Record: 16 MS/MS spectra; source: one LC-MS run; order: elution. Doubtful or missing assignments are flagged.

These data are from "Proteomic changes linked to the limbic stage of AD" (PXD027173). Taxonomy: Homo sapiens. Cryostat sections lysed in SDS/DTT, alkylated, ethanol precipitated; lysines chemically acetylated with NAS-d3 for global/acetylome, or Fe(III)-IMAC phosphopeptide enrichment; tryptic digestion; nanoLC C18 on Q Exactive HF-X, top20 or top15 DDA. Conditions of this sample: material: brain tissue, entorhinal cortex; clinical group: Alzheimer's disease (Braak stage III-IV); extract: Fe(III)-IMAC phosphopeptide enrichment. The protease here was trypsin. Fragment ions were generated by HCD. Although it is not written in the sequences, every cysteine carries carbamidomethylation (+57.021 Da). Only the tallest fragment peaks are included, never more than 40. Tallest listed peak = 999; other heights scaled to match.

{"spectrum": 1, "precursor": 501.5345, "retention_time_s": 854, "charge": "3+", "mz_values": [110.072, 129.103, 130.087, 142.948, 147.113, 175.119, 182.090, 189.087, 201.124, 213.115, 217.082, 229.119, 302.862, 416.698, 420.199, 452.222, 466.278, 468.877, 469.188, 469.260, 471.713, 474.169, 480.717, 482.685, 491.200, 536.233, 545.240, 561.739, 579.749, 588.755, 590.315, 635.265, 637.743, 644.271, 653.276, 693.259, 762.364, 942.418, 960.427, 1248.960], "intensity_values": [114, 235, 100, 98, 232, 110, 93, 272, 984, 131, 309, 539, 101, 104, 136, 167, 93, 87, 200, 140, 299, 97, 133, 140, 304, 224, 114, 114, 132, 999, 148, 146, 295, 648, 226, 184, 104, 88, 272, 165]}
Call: VESEES[Phospho]GDEEGKK
Probability correct: 99%
Mods: phosphorylation on S6
Formula: C56H92N15O31P
Precursor mass error: -0.3 ppm
Share of listed intensity explained: 58%
Assigned peaks:
  147.11 y1
  590.32 y5
  762.36 y7
  637.74 y11++
  229.12 b2
  129.10 y1-H2O
  130.09 y1-NH3
  960.43 y9-H3PO4
  480.72 y9-H3PO4++
  545.24 y10-H3PO4++
  588.76 y11-H3PO4++
  653.28 y12-H3PO4++
  693.26 y12-H2O++
  201.12 a2
  468.88 prec-H3PO4+++
  189.09 int ES-CO
  217.08 int ES

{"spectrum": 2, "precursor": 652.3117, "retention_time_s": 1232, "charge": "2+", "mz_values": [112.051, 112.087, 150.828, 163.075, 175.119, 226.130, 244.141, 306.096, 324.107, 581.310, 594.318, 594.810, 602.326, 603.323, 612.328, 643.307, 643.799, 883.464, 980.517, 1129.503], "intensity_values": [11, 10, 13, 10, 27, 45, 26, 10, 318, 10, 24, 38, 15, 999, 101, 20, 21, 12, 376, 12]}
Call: RS[Phospho]PPPSPTTQR
Probability correct: 90%
Mods: phosphorylation on S2
Formula: C51H87N18O20P
Precursor mass error: +0.5 ppm
Share of listed intensity explained: 89%
Assigned peaks:
  175.12 y1
  602.33 y5
  883.46 y8
  980.52 y9
  324.11 b2
  1129.50 b10
  226.13 b2-H3PO4
  306.10 b2-H2O
  603.32 prec-H3PO4++
  643.31 prec-H2O++
  643.80 prec-NH3++
  112.09 immonium R-NH3

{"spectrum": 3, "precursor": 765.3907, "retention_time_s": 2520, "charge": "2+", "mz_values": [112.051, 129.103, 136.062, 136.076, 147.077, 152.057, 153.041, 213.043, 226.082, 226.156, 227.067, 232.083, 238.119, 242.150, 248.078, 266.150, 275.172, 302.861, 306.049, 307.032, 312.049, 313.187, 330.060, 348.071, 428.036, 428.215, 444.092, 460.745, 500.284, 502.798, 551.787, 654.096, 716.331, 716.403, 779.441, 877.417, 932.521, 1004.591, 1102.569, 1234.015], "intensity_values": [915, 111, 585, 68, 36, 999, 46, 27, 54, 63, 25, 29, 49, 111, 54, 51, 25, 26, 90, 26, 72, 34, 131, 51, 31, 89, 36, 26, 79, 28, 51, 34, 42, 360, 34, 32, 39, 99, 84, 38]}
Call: LQADPKPIS[Phospho]PQQK
Probability correct: 99%
Mods: phosphorylation on S9
Formula: C64H109N18O23P
Precursor mass error: +1.2 ppm
Share of listed intensity explained: 25%
Assigned peaks:
  275.17 y2
  500.28 y4
  877.42 y7
  1102.57 y9
  551.79 y9++
  242.15 b2
  313.19 b3
  428.22 b4
  129.10 y1-H2O
  779.44 y7-H3PO4
  1004.59 y9-H3PO4
  502.80 y9-H3PO4++
  932.52 b9-H3PO4
  716.40 prec-H3PO4++

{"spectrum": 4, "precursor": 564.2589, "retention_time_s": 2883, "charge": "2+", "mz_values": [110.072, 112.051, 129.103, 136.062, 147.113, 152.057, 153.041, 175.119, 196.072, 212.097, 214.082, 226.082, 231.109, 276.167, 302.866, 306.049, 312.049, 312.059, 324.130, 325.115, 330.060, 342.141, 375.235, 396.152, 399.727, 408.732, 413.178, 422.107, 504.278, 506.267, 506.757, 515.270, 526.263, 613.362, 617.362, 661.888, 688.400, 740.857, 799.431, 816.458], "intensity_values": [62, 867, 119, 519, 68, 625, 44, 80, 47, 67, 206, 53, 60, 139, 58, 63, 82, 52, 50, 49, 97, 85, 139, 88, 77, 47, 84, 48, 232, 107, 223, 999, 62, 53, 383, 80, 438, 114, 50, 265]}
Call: S[Phospho]GSQALEVTR
Probability correct: 55%
Other contenders: SGS[Phospho]QALEVTR 40%
Assigned peaks under the best match:
  175.12 y1
  276.17 y2
  375.24 y3
  504.28 y4
  617.36 y5
  688.40 y6
  816.46 y7
  408.73 y7++
  312.06 b3
  799.43 y7-NH3
  399.73 y7-H2O++
  214.08 b3-H3PO4
  342.14 b4-H3PO4
  422.11 b4-H2O
  413.18 b5-H3PO4
  526.26 b6-H3PO4
  515.27 prec-H3PO4++

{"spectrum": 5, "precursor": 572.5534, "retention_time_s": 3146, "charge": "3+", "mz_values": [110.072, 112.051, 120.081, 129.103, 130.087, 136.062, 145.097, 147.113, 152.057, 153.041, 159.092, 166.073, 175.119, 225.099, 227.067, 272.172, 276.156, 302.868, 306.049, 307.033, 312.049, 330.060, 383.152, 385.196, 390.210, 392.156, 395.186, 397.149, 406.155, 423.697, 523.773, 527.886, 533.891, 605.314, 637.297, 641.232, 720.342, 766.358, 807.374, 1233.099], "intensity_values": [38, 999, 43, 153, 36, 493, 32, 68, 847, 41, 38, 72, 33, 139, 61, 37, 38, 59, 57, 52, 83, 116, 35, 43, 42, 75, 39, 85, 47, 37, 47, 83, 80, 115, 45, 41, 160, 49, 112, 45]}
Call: SHWDDS[Phospho]TSDSELEK
Probability correct: 85%
Other contenders: SHWDDST[Phospho]SDSELEK 10%
Mods: phosphorylation on S6
Formula: C67H99N18O33P
Precursor mass error: +1.4 ppm
Share of listed intensity explained: 22%
Assigned peaks under the best match:
  147.11 y1
  276.16 y2
  605.31 y5
  720.34 y6
  807.37 y7
  225.10 b2
  641.23 b5
  129.10 y1-H2O
  130.09 y1-NH3
  395.19 y7-H2O++
  406.16 b7-H3PO4++
  110.07 immonium H
  159.09 immonium W

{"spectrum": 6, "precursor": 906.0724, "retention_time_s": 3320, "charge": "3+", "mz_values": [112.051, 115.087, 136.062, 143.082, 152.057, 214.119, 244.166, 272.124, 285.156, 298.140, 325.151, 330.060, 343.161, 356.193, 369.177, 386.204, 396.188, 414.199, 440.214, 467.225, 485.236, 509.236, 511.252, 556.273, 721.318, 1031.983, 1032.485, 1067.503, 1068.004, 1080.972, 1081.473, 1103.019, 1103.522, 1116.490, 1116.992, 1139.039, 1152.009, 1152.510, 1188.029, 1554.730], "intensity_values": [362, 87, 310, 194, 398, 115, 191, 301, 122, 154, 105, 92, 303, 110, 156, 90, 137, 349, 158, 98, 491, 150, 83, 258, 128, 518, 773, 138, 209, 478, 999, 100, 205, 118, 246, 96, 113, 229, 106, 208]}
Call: AAEAAAAPAES[Phospho]AAPAAGEEPSKEEGEPK
Probability correct: 60%
Other contenders: AAEAAAAPAESAAPAAGEEPS[Phospho]KEEGEPK 30%
Assigned peaks under the best match:
  244.17 y2
  1554.73 y15
  1080.97 y21++
  1116.49 y22++
  1152.01 y23++
  143.08 b2
  272.12 b3
  343.16 b4
  414.20 b5
  485.24 b6
  556.27 b7
  1031.98 y21-H3PO4++
  1067.50 y22-H3PO4++
  1103.02 y23-H3PO4++
  325.15 b4-H2O
  396.19 b5-H2O
  467.23 b6-H2O
  1188.03 b26-H3PO4++
  115.09 a2
  386.20 a5
  214.12 int AAA
  285.16 int AAAA
  298.14 int PAE
  369.18 int APAE
  1032.49 y21-H3PO4++ iso1
  1068.00 y22-H3PO4++ iso1
  1081.47 y21++ iso1
  1103.52 y23-H3PO4++ iso1
  1116.99 y22++ iso1
  1152.51 y23++ iso1

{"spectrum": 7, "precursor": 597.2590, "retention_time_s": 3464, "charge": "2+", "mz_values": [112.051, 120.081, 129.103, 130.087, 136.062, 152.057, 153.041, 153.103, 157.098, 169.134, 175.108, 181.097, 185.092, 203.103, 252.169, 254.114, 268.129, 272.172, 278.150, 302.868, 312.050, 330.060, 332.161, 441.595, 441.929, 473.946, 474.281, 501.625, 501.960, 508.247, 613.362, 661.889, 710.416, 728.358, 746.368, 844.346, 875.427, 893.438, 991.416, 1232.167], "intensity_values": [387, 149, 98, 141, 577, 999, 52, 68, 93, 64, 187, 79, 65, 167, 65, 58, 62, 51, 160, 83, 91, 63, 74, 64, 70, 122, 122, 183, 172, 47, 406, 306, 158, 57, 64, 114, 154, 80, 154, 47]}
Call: TTFSENLSS[Phospho]K
Probability correct: 30%
Other contenders: TTFSENLS[Phospho]SK 20%; TTFS[Phospho]ENLSSK 10%
Assigned peaks under the best match:
  844.35 y7
  991.42 y8
  203.10 b2
  129.10 y1-H2O
  130.09 y1-NH3
  746.37 y7-H3PO4
  893.44 y8-H3PO4
  185.09 b2-H2O
  332.16 b3-H2O
  175.11 a2
  120.08 immonium F

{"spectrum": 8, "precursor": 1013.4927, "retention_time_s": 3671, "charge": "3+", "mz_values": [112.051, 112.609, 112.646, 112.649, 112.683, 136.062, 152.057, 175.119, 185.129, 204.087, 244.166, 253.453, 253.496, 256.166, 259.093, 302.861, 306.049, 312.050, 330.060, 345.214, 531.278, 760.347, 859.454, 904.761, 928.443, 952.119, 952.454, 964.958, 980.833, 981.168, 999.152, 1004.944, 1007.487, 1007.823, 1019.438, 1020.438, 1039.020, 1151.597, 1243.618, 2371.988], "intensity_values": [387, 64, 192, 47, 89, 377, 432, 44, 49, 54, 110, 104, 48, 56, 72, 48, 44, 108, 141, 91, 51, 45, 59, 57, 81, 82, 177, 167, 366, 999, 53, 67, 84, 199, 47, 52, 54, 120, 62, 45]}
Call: ALAAGADS[Phospho]PKTEEARPSPAPGPGTPTGTPTR
Probability correct: 90%
Mods: phosphorylation on S8
Formula: C125H205N38O48P
Precursor mass error: +1.9 ppm
Share of listed intensity explained: 45%
Assigned peaks:
  175.12 y1
  859.45 y18++
  1039.02 y21++
  1151.60 y23++
  928.44 y28+++
  952.12 y29+++
  185.13 b2
  256.17 b3
  1243.62 y25-H3PO4++
  980.83 prec-H3PO4+++
  1007.49 prec-H2O+++
  1007.82 prec-NH3+++
  952.45 y29+++ iso1
  981.17 prec-H3PO4+++ iso1

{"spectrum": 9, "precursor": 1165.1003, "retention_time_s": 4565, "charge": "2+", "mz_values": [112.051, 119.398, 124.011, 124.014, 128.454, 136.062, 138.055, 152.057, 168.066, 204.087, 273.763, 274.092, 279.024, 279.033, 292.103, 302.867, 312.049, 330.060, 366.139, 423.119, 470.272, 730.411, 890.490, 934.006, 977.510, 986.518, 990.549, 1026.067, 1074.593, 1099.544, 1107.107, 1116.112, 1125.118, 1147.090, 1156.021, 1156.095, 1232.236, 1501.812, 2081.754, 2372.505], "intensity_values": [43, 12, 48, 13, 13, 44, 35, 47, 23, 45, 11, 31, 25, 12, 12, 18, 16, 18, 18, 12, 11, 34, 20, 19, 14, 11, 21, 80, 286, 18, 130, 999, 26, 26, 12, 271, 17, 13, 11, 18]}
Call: T[Phospho]PALSPQRPLTTQQPQSGTLK
Probability correct: 90%
Mods: phosphorylation on T1
Formula: C97H166N29O35P
Precursor mass error: +0.9 ppm
Share of listed intensity explained: 69%
Assigned peaks:
  730.41 y7
  890.49 y16++
  934.01 y17++
  990.55 y18++
  1026.07 y19++
  1074.59 y20++
  1501.81 b14-H3PO4
  1116.11 prec-H3PO4++
  1156.10 prec-H2O++

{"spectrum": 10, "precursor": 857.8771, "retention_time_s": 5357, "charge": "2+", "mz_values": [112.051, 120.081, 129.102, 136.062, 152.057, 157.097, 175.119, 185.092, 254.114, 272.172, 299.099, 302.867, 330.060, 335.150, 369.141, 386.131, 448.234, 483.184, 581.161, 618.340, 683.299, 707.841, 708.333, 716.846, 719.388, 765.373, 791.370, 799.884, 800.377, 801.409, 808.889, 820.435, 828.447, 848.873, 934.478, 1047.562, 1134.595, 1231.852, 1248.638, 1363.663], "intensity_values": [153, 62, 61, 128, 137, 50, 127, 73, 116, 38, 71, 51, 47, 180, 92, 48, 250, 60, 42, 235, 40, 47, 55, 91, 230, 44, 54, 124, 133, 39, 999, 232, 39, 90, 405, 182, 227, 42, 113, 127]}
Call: SPS[Phospho]DNSLNTTGIICR
Probability correct: 99%
Mods: phosphorylation on S3
Formula: C65H112N21O29PS
Precursor mass error: +0.2 ppm
Share of listed intensity explained: 75%
Assigned peaks:
  175.12 y1
  335.15 y2
  448.23 y3
  618.34 y5
  719.39 y6
  820.44 y7
  934.48 y8
  1047.56 y9
  1134.60 y10
  1248.64 y11
  1363.66 y12
  185.09 b2
  581.16 b5
  716.85 y13-H3PO4++
  765.37 y14-H3PO4++
  254.11 b3-H3PO4
  369.14 b4-H3PO4
  483.18 b5-H3PO4
  683.30 b7-H3PO4
  157.10 a2
  808.89 prec-H3PO4++
  848.87 prec-H2O++

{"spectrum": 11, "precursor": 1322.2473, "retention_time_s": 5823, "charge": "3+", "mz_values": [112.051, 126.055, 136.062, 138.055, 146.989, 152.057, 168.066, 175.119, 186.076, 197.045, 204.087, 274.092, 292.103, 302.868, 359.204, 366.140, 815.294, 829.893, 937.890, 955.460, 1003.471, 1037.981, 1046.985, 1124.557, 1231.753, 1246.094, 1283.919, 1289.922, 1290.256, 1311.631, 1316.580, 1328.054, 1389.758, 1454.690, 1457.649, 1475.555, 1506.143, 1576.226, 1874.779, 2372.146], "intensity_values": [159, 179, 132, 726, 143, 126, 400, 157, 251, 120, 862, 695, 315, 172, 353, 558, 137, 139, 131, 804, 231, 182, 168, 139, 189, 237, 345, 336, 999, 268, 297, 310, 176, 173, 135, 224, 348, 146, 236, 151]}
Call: SRGEHSSTLPASTPSYTSGTSPTSLSSLEEDSDSS[Phospho]PSR
Probability correct: 45%
Other contenders: SRGEHSSTLPASTPSYTSGTSPTSLSSLEEDS[Phospho]DSSPSR 5%; SRGEHSSTLPASTPSYTSGTSPTSLSSLEEDSDS[Phospho]SPSR 5%
Assigned peaks under the best match:
  175.12 y1
  359.20 y3
  815.29 y7
  1475.56 y13
  955.46 b9
  1311.63 b13
  829.89 b16++
  1316.58 prec-NH3+++

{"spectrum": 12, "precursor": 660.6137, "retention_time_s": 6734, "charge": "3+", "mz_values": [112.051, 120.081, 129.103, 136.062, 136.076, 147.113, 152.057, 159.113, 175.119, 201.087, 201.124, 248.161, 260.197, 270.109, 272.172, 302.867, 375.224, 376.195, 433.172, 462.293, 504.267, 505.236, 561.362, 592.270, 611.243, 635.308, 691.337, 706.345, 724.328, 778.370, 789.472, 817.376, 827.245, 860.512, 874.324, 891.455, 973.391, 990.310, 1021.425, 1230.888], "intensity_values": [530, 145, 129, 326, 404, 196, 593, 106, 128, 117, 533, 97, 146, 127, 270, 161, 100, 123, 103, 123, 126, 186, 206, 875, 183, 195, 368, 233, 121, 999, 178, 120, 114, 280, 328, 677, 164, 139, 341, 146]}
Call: DSSTS[Phospho]PGDYVLSVSENSR
Probability correct: 65%
Other contenders: DS[Phospho]STSPGDYVLSVSENSR 10%; DSS[Phospho]TSPGDYVLSVSENSR 10%; DSST[Phospho]SPGDYVLSVSENSR 10%
Assigned peaks under the best match:
  175.12 y1
  376.20 y3
  505.24 y4
  592.27 y5
  691.34 y6
  778.37 y7
  891.46 y8
  827.25 b8
  990.31 b9
  270.11 int PGD
  433.17 int PGDY
  136.08 immonium Y

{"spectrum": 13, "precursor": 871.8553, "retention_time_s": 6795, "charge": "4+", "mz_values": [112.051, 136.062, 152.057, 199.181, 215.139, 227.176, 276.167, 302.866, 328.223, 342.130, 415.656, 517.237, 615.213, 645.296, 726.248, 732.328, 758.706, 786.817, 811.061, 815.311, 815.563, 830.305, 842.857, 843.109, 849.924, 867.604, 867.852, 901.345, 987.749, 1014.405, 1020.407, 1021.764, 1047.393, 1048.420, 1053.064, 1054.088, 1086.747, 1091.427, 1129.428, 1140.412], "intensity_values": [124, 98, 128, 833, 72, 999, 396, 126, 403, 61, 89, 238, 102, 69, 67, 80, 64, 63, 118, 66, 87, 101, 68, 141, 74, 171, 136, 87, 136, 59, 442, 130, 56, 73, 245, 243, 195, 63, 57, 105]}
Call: LLTPDEIKQS[Phospho]PDEFCHSDFEDASQGS[Phospho]DTR
Probability correct: 85%
Mods: phosphorylation on S10 and phosphorylation on S26
Formula: C139H212N38O61P2S
Precursor mass error: +2.0 ppm
Share of listed intensity explained: 68%
Assigned peaks:
  276.17 y2
  615.21 y5
  830.31 y7
  415.66 y7++
  901.35 y8
  1140.41 y19++
  1053.06 y26+++
  1086.75 y27+++
  815.31 y27++++
  227.18 b2
  328.22 b3
  517.24 y5-H3PO4
  645.30 y6-H3PO4
  726.25 y6-NH3
  732.33 y7-H3PO4
  1091.43 y19-H3PO4++
  199.18 a2
  867.60 prec-NH3++++
  215.14 int LT
  342.13 int PDE
  815.56 y27++++ iso1
  867.85 prec-NH3++++ iso1

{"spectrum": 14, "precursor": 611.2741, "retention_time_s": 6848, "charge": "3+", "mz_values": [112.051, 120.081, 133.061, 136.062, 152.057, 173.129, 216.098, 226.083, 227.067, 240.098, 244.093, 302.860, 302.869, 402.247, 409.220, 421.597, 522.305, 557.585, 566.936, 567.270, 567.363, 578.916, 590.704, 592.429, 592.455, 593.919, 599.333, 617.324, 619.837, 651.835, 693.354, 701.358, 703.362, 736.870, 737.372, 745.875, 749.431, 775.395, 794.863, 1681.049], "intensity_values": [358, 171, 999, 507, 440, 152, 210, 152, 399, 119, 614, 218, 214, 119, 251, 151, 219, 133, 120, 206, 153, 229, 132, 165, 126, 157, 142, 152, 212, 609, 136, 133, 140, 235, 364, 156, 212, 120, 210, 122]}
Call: DQSTS[Phospho]M[Oxidation]SHINLLFSR
Probability correct: 75%
Other contenders: DQSTSM[Oxidation]S[Phospho]HINLLFSR 10%
Assigned peaks under the best match:
  409.22 y3
  522.31 y4
  749.43 y6
  617.32 y10++
  794.86 y13++
  244.09 b2
  651.84 y11-H3PO4++
  745.88 y13-H3PO4++
  226.08 b2-H2O
  227.07 b2-NH3
  590.70 b10-NH3++
  216.10 a2
  120.08 immonium F

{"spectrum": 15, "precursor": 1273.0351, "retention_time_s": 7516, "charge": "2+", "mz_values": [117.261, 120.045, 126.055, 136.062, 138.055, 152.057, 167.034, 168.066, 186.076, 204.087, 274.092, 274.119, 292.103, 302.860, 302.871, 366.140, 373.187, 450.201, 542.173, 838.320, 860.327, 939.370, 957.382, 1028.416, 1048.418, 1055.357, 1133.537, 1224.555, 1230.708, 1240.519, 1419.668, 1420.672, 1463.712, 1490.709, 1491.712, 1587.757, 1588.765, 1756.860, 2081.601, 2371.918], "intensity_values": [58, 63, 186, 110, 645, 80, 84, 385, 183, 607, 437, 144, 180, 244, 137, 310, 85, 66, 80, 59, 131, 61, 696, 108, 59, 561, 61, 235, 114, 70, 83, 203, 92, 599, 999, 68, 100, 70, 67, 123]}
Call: SWVYSPLHYSAQAPPASDGES[Phospho]DT
Probability correct: 45%
Other contenders: SWVYSPLHYSAQAPPAS[Phospho]DGESDT 40%
Assigned peaks under the best match:
  1055.36 y10
  274.12 b2
  373.19 b3
  1133.54 b9
  1419.67 b12
  1490.71 b13
  1587.76 b14
  860.33 y9-H3PO4
  957.38 y10-H3PO4
  1028.42 y11-H3PO4
  450.20 int YSAQ
  1491.71 b13 iso1
  1588.77 b14 iso1

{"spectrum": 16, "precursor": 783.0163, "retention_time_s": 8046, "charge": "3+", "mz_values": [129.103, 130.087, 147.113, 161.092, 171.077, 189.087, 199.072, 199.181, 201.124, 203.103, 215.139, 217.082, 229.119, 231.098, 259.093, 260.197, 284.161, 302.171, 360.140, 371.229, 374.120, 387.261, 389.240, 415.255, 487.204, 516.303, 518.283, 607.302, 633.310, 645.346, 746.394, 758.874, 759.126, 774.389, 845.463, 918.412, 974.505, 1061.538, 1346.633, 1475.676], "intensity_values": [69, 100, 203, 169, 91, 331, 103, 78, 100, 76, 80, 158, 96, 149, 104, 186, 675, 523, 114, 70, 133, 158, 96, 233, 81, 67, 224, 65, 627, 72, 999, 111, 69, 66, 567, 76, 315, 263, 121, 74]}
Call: TSLITEEEDS[Phospho]TSEVLDEELK
Probability correct: 80%
Other contenders: TSLITEEEDST[Phospho]SEVLDEELK 20%
Assigned peaks under the best match:
  147.11 y1
  260.20 y2
  389.24 y3
  518.28 y4
  633.31 y5
  746.39 y6
  845.46 y7
  974.51 y8
  1061.54 y9
  189.09 b2
  302.17 b3
  415.26 b4
  516.30 b5
  645.35 b6
  774.39 b7
  129.10 y1-H2O
  130.09 y1-NH3
  371.23 y3-H2O
  1346.63 y12-H3PO4
  1475.68 y13-H3PO4
  171.08 b2-H2O
  284.16 b3-H2O
  161.09 a2
  387.26 a4
  199.07 int SE-H2O
  201.12 int SL
  203.10 int TE-CO
  215.14 int IT
  217.08 int SE
  229.12 int EV
  231.10 int TE
  259.09 int EE
  360.14 int TEE
  374.12 int EED
  487.20 int LDEE